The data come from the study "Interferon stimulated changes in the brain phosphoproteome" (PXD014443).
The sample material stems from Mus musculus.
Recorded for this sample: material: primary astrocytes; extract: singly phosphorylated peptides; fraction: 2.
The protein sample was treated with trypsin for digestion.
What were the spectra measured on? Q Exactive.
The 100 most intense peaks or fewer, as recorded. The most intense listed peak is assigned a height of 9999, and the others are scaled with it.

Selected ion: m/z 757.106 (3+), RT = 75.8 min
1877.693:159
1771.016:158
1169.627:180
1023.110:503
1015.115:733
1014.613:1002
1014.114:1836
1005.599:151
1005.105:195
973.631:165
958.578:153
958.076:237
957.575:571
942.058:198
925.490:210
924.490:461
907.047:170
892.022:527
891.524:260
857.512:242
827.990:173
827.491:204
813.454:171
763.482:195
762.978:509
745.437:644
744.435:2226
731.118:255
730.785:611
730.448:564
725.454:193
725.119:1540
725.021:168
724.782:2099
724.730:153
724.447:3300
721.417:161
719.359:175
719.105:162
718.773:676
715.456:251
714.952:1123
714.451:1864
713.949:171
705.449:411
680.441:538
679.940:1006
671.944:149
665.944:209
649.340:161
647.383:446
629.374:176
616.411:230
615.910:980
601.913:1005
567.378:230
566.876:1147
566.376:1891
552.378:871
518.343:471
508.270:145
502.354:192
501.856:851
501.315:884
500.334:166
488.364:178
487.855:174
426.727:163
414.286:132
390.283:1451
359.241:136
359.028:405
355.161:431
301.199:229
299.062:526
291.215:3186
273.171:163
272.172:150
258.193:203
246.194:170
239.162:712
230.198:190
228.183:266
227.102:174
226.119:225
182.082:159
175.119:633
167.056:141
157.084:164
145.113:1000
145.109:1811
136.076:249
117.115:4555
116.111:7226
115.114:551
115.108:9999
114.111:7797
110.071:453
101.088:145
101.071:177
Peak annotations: 291.215 y1, 390.283 y2, 518.343 y3, 647.383 y4, 744.435 y5, 258.193 b1, 359.241 b2, 501.856 b5^2+, 566.376 b6^2+, 615.910 b7^2+, 679.940 b8^2+, 500.334 y3-18, 501.315 y3-17, 629.374 y4-18, 813.454 y6-98, 1169.627 y9-98, 721.417 y10-98^2+, 857.512 y11-98^2+, 907.047 y12-98^2+, 957.575 y13-98^2+, 714.451 b9-98^2+, 762.978 b10-98^2+, 827.491 b11-98^2+, 891.524 b12-98^2+, 230.198 a1, 724.447 precursor-98^3+, 227.102 internal PE, 355.161 internal PEQ, 101.071 imm Q, 145.109 tag ion, 114.111 reporter, 115.108 reporter, 115.114 reporter, 116.111 reporter, 117.115 reporter, 502.354 b5^2+ iso1, 566.876 b6^2+ iso1, 567.378 b6^2+ iso2, 616.411 b7^2+ iso1, 680.441 b8^2+ iso1, 714.952 b9-98^2+ iso1, 715.456 b9-98^2+ iso2, 724.782 precursor-98^3+ iso1, 725.119 precursor-98^3+ iso2, 725.454 precursor-98^3+ iso3, 745.437 y5 iso1, 763.482 b10-98^2+ iso1, 827.990 b11-98^2+ iso1, 892.022 b12-98^2+ iso1, 958.076 y13-98^2+ iso1, 958.578 y13-98^2+ iso2
Peptide matches: {"[+144.1021]-ITVK[+144.1021]K[+144.1021]EVQS[+79.9663]PEQVK[+144.1021]": "99%"}
Modifications: an iTRAQ 4-plex tag on the N-terminus, an iTRAQ 4-plex tag on K4, an iTRAQ 4-plex tag on K5, phosphorylation on S9 and an iTRAQ 4-plex tag on K14
Molecular formula: C87[13C]12H174N23[15N]4O30P
Intensity explained: 78%
Bonds covered: 11 of 13
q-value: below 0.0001
Source protein: Bcl-2-associated transcription factor 1 (Bclaf1, Q8K019)
Position in protein: 486-499
Measured neutral mass: 2268.296 Da